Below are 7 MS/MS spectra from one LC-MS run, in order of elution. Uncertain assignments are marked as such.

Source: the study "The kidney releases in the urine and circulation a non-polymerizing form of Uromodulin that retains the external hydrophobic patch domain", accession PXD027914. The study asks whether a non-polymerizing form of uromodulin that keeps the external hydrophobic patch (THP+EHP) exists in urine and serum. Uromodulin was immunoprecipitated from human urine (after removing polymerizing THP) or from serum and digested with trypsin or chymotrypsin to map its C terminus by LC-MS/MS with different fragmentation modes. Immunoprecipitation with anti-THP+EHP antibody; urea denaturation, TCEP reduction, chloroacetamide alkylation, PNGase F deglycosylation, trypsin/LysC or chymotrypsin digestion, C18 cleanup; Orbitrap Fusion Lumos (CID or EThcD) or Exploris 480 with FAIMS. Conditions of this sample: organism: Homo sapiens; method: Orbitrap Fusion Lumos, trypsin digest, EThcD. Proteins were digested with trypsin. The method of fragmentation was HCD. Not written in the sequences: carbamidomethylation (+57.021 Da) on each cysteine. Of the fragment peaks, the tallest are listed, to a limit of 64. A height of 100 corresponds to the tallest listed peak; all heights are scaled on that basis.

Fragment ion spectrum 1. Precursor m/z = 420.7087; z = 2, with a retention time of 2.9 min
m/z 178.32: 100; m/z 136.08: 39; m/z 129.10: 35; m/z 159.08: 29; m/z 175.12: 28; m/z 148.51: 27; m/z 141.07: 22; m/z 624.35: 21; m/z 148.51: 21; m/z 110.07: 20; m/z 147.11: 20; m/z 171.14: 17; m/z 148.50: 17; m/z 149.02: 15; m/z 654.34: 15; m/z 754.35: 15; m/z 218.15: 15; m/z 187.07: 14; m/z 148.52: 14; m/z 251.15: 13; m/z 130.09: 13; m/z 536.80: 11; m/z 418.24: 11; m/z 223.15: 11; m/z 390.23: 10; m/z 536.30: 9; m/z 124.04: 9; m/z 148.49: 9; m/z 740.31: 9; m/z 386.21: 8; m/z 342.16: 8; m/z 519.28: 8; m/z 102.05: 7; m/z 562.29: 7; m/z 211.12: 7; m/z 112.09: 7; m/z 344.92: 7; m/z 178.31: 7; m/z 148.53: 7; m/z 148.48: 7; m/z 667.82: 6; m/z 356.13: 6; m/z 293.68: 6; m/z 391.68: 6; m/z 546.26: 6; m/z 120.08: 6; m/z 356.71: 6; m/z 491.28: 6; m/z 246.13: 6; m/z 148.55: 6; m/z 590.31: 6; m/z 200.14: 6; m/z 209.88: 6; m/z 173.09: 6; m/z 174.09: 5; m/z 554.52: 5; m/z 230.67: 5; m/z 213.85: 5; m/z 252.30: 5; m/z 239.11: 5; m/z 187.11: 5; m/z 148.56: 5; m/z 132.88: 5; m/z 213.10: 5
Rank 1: GEYTTAAK
Reliability: 85%
Lower-ranked matches: other (15%)
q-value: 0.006
Order not fixed by the main ion series: G1-E2, T5-A6
What each peak is: y1 at 147.11, y2 at 218.15, y4 at 390.23, y5 at 491.28, y6 at 654.34, b2 at 187.07, y1-H2O at 129.10, y1-NH3 at 130.09, y2-H2O at 200.14, y4-NH3²⁺ at 187.11, a2 at 159.08, E immonium at 102.05, Y immonium at 136.08

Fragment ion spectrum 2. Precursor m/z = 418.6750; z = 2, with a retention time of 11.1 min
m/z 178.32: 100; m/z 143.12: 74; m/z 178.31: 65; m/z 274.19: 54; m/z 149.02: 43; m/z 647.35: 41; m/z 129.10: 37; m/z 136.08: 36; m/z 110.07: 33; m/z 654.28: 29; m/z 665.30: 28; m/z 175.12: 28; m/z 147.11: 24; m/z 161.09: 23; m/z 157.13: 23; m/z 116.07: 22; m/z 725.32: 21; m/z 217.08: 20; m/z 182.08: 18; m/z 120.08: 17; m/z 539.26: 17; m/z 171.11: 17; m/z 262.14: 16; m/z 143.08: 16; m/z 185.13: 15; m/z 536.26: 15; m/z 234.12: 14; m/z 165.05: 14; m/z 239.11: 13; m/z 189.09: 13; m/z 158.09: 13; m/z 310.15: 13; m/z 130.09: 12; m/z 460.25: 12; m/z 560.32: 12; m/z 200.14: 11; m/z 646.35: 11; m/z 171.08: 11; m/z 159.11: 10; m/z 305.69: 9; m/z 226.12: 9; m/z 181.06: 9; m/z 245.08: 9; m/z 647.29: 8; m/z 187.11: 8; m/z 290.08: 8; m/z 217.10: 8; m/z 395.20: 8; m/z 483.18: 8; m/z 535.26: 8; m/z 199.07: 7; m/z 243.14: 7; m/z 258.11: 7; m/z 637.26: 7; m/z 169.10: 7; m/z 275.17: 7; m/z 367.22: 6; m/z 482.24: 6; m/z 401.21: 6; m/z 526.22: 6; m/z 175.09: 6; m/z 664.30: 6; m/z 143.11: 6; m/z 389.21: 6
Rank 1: no reliable match

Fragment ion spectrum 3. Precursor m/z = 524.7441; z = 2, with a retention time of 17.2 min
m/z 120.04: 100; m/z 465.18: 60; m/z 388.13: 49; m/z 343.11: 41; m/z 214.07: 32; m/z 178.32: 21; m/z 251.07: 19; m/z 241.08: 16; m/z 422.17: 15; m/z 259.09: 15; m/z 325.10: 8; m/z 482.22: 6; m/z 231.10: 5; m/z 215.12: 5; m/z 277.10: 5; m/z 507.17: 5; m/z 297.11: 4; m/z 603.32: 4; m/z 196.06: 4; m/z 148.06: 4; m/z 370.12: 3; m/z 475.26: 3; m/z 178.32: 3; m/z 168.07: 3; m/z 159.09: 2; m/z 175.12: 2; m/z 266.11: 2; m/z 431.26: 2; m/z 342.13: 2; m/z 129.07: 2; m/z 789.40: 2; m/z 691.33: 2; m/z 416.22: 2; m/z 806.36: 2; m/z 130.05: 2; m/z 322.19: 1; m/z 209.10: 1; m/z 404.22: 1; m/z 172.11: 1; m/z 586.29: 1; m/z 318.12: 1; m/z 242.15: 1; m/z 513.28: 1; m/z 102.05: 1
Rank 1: DGSWQAQTR
Reliability: 85%
Lower-ranked matches: other (15%)
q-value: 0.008
Order not fixed by the main ion series: D1-S3, Q7-T8
What each peak is: y1 at 175.12, y3 at 404.22, y4 at 475.26, y5 at 603.32, y6 at 789.40, y5-NH3 at 586.29, W immonium at 159.09

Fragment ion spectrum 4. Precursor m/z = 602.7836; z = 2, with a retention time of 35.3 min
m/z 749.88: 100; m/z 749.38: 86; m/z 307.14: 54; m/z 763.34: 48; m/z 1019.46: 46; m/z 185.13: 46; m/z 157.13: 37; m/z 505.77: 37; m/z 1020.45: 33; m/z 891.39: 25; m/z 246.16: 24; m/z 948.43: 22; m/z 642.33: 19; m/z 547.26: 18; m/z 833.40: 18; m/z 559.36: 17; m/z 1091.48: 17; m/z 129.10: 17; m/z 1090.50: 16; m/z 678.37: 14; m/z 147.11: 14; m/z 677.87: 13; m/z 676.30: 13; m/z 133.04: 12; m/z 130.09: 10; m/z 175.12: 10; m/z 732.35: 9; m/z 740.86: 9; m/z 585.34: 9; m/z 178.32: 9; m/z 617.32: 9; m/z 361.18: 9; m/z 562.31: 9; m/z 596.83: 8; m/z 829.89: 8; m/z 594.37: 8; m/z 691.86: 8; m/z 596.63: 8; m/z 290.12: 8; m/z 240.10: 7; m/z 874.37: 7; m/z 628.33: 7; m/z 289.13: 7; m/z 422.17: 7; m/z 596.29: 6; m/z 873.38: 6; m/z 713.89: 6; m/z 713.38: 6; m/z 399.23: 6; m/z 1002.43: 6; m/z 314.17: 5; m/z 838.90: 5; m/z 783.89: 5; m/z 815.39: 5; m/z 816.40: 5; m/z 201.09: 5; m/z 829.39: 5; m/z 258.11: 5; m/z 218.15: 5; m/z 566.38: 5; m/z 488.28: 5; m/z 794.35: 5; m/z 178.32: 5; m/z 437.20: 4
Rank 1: LSEQAEWDAR
Reliability: 85%
Lower-ranked matches: other (15%)
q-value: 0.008
Order not fixed by the main ion series: S2-A5
What each peak is: y1 at 175.12, y2 at 246.16, y3 at 361.18, y4 at 547.26, y5 at 676.30, y9 at 1091.48

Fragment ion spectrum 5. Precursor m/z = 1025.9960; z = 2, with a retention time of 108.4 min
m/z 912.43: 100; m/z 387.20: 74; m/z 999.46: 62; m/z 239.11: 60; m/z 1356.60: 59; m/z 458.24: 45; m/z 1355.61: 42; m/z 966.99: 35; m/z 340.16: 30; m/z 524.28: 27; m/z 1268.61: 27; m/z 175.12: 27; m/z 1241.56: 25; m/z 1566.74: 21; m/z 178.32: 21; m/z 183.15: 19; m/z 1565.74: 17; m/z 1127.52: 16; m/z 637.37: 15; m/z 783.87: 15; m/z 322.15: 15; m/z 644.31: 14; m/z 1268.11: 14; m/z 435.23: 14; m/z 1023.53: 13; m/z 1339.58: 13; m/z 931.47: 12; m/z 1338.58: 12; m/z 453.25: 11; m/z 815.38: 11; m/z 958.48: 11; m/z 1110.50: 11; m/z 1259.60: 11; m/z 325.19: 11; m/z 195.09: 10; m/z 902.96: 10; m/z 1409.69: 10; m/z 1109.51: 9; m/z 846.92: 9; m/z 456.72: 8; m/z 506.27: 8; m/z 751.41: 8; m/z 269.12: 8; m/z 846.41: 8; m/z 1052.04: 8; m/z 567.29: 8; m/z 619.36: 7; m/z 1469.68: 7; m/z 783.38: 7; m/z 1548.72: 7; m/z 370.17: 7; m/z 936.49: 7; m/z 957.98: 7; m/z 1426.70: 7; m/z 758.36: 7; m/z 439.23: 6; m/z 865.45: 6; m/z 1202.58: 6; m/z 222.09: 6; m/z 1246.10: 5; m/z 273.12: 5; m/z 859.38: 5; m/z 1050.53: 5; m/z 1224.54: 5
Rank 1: unidentified

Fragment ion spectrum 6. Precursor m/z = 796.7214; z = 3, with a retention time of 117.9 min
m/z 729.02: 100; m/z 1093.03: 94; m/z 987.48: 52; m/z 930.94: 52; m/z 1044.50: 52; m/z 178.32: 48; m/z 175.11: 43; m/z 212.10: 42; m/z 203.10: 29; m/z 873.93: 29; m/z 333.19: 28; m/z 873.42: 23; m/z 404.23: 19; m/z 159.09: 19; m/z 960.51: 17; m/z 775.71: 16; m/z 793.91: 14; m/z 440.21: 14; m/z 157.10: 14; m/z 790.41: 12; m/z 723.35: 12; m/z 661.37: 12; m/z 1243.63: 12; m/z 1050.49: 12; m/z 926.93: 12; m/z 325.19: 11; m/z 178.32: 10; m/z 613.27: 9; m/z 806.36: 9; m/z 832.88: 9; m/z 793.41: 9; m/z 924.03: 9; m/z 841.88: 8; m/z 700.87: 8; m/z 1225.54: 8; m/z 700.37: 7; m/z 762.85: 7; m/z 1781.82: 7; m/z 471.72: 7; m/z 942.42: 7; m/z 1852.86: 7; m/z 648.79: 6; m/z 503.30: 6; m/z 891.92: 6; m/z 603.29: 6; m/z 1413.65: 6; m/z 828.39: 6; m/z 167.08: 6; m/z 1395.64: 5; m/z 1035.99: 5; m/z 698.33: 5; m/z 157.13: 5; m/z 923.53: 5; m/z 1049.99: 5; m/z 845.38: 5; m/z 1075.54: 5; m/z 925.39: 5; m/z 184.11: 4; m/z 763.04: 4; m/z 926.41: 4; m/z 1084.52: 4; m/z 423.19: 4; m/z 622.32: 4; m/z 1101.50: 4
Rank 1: none found
Several fragments fit a peptide of similar m/z: TTPNLDCWRPADAVESAVAWK, charge 3, m/z 796.39; its peaks: b2 at 203.10, y2 at 333.19, y3 at 404.23, y4 at 503.30, y6 at 661.37, y7 at 790.41, y9 at 960.51, y10 at 1075.54, y12 at 1243.63

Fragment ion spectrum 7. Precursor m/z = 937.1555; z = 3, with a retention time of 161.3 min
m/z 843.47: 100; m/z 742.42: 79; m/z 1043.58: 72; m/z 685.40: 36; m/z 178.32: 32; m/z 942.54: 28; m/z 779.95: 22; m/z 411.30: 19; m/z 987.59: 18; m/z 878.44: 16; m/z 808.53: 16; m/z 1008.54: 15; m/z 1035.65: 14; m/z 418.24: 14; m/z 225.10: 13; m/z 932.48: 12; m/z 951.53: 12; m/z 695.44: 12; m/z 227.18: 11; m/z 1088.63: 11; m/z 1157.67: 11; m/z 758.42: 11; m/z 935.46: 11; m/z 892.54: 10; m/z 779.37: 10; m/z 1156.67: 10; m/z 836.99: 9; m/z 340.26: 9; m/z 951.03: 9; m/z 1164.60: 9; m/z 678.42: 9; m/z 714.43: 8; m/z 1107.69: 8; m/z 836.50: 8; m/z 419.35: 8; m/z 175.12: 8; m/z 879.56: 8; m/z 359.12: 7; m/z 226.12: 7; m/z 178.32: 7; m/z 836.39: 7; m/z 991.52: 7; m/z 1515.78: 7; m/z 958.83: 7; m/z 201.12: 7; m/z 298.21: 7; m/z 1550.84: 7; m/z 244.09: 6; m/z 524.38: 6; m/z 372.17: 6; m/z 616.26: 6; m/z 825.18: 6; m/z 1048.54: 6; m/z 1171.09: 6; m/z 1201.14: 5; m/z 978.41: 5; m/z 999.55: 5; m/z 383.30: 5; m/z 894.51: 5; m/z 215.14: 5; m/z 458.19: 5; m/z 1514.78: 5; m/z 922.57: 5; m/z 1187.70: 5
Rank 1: unknown
Several fragments fit a peptide of similar m/z: SHFQSLQQHWDANEMDKISEFVTPQLLEFLK, charge 4, m/z 937.22; its peaks: b2 at 225.10, b3 at 372.17, y8 at 987.59, y9 at 1088.63, y10 at 1187.70, y13 at 1550.84